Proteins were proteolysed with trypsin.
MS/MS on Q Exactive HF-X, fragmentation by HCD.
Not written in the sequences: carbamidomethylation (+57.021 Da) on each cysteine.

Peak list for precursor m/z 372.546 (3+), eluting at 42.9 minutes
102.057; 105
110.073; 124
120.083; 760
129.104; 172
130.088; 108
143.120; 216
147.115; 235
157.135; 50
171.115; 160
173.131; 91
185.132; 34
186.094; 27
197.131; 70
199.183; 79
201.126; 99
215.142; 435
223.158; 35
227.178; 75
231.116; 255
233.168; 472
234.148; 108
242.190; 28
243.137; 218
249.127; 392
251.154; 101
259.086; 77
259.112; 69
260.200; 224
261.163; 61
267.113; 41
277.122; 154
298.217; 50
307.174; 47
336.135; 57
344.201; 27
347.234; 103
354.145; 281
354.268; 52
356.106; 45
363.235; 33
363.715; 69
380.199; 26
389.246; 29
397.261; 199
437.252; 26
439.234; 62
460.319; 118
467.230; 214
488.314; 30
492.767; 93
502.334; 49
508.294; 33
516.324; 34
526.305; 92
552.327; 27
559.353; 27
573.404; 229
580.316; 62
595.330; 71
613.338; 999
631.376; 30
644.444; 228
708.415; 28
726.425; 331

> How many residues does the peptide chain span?
Length: 9 residues.

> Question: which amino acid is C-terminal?
It is lysine (K).

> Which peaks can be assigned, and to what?
147.115 -> y1 +K | 260.200 -> y2 +L | 397.261 -> y3 +H | 526.305 -> y4 +E | 613.338 -> y5 +S | 307.174 -> y5^2+ | 726.425 -> y6 +I | 363.715 -> y6^2+ | 437.252 -> y7^2+ +F | 243.137 -> b2 +IE | 129.104 -> y1-H2O | 130.088 -> y1-NH3 | 242.190 -> y2-H2O | 508.294 -> y4-H2O | 595.330 -> y5-H2O | 708.415 -> y6-H2O | 492.767 -> y8-H2O^2+ | 215.142 -> a2 | 173.131 -> internal IS-CO | 201.126 -> internal IS | 223.158 -> internal HL-CO | 233.168 -> internal FI-CO | 249.127 -> internal EF-CO | 251.154 -> internal HL | 259.112 -> internal EF-H2O | 261.163 -> internal FI | 267.113 -> internal EH | 277.122 -> internal EF | 336.135 -> internal SEH-H2O | 354.145 -> internal SEH | 380.199 -> internal EHL | 467.230 -> internal ISEH | 102.057 -> imm(E) | 110.073 -> imm(H) | 120.083 -> imm(F)

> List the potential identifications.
{"IEFISEHLK": "secure, 99%"}

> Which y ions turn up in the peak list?
y1, y2, y3, y4, y5, y6 and y7.

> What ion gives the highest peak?
For m/z 613.338, the assignment is y5: the last 5 residues (SEHLK), charge 1+.

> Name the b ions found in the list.
b2.